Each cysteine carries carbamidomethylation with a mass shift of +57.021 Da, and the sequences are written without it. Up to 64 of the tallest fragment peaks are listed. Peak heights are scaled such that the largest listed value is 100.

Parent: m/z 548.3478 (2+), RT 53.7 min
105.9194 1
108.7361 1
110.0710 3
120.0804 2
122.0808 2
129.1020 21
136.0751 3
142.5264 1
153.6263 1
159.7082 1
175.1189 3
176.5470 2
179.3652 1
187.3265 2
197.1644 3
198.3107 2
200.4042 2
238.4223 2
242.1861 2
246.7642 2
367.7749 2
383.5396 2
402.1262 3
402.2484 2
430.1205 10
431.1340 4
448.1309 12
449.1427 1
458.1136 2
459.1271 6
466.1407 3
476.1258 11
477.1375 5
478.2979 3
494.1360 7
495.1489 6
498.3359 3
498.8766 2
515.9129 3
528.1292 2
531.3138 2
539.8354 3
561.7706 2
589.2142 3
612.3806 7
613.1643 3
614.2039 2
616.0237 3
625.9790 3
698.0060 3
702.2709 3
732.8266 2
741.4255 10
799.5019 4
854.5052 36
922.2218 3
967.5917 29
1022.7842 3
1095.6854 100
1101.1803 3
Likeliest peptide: KLIENPLLR, probability 99%
Modified residues: none; Chemical formula: C50H90N14O13; Calculated mass: 1094.6812 Da; Precursor error: -0.1 ppm; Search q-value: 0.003; Source protein: SHC SH2 domain-binding protein 1 (SHCBP1, Q8NEM2); Residues whose order the peaks leave open: P6-L8
Peak identities: 1095.69 (precursor), 854.51 (y(7)), 967.59 (y(8)), 741.43 (y(6)), 612.38 (y(5)), 539.84 (precursor-NH3^2), 175.12 (y(1)), 498.34 (y(4)), 242.19 (b(2))

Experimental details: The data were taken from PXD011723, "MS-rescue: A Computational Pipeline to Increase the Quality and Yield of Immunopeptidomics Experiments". The sample was obtained from Homo sapiens. Sample details: strain: Jurkat; material: cells; health: T-cell acute lymphoblastic leukemia; treatment: lysis with Triton X-100; dose: 0.113% (w/v); detergent concentration: high relative to critical micelle concentration; extract: HLA class I immunoprecipitation (W6/32); fraction: pooled odd fractions. Undigested sample; no protease applied. Tandem mass spectra were obtained on Orbitrap Fusion Lumos.